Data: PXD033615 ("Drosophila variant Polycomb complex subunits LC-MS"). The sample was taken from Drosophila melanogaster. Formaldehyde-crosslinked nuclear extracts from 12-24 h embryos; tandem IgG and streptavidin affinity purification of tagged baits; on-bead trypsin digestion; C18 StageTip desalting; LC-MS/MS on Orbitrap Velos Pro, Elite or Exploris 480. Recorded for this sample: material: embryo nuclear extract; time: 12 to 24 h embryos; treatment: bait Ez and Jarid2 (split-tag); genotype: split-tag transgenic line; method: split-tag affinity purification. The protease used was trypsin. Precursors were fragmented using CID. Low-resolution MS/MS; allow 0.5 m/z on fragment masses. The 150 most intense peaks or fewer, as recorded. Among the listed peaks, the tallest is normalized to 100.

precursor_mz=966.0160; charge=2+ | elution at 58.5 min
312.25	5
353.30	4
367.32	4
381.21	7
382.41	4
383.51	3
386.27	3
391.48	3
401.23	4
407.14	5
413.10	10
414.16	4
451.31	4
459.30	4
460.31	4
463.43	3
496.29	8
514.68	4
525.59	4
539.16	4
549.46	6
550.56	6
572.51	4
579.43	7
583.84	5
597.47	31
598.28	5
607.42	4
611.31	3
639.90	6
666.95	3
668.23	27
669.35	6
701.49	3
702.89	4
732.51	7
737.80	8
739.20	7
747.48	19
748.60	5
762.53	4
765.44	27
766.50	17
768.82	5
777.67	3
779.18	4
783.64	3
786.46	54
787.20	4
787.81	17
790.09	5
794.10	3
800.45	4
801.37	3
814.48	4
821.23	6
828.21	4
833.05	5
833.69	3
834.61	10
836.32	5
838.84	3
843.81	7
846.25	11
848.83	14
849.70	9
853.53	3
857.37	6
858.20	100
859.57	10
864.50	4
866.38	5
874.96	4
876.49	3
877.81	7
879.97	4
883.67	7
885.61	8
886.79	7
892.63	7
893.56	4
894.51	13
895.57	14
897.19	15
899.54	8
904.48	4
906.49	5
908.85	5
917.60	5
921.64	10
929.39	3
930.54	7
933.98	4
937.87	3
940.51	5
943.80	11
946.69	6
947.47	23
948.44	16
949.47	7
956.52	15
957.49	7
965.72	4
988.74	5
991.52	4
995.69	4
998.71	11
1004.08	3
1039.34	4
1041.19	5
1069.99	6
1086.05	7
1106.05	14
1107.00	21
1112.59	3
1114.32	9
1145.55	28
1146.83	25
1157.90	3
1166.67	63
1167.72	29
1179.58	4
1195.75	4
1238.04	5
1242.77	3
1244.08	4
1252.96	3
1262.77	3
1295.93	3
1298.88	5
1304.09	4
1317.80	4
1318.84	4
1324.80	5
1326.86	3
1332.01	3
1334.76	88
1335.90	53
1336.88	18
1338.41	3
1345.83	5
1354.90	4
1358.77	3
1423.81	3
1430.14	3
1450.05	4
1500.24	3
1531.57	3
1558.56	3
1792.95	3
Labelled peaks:
| m/z | ion |
|---|---|
| 858.20 | y17²⁺ |
| 1334.76 | y13 |
| 1166.67 | y11 |
| 786.46 | y7 |
| 1335.90 | y13 iso1 |
| 597.47 | b6 |
| 1167.72 | y11 iso1 |
| 1145.55 | b12 |
| 668.23 | y13²⁺ |
| 765.44 | b8 |
| 747.48 | b8-H2O |
| 766.50 | b8 iso1 |
| 998.71 | y9 |
| 885.61 | y8 |
| 598.28 | b6 iso1 |
| 748.60 | b8-H2O iso1 |
| 401.23 | b4 |
| 1242.77 | b13 |
Sequence: TDPSPVPAPALVPNALSER
Conf.: 90%
PTMs: none | Molecular formula: C85H139N23O28 | Calculated mass: 1930.0160 Da | Share of listed intensity explained: 42% | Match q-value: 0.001 | Species: Drosophila melanogaster | Stretches of unproven order: T1-D2, P3-S4, P5-V6, P7-A8, P9-A10, N14-R19